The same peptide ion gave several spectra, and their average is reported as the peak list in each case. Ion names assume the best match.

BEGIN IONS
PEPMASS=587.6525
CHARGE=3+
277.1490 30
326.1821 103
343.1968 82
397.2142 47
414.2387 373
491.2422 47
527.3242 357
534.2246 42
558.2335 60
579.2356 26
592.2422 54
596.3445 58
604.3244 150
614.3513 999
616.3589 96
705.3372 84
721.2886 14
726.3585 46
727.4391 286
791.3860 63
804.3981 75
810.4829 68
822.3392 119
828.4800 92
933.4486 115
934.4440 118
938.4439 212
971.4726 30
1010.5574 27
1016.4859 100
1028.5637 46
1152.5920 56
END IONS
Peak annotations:
343.1968	y3+ +PAR
414.2387	y4+ +A
527.3242	y5+ +I
614.3513	y6+ +S
727.4391	y7+ +L
828.4800	y8+ +T
1028.5637	y10+ +AE
491.2422	b4+
604.3244	b5+ +L
804.3981	b7+ +EA
933.4486	b8+ +E
326.1821	y3-NH3+
397.2142	y4-NH3+
596.3445	y6-H2O+
810.4829	y8-H2O+
1010.5574	y10-H2O+
1016.4859	b9-H2O+
277.1490	int. LY
934.4440	b8+ isotope
Possible peptides:
1. VLYDLEAETLSIAPAR 99%
Modified residues: none; Elemental formula: C79H129N19O26; Theoretical neutral mass: 1759.9356 Da; Share of listed intensity explained: 78%

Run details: The material is from Zea mays. MS/MS fragmentation: CID.